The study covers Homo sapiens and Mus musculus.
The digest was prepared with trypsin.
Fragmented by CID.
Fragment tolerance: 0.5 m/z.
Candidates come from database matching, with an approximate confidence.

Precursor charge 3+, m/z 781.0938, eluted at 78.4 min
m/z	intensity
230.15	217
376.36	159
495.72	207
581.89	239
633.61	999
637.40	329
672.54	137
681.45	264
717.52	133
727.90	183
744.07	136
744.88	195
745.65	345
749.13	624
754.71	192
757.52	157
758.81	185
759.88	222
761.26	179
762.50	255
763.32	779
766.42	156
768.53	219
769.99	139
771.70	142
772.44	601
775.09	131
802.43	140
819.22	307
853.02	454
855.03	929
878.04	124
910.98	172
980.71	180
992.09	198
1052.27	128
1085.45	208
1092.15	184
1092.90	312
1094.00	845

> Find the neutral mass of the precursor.
Result 2340.260 Da; calc: (m/z − 1.00728) × 3.

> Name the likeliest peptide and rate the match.
(tmt)-EYDTLEAQTAK(tmt)PC(cam)K(tmt) (prob. 99%)

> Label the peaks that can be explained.
376.36 -> y1; 495.72 -> y4^2; 633.61 -> y3; 637.40 -> b3; 672.54 -> y8-H2O^2; 681.45 -> y8^2; 745.65 -> y9^2; 775.09 -> precursor-H2O^3; 802.43 -> y10^2; 853.02 -> y11^2; 855.03 -> b11^2; 910.98 -> y12^2; 992.09 -> y13^2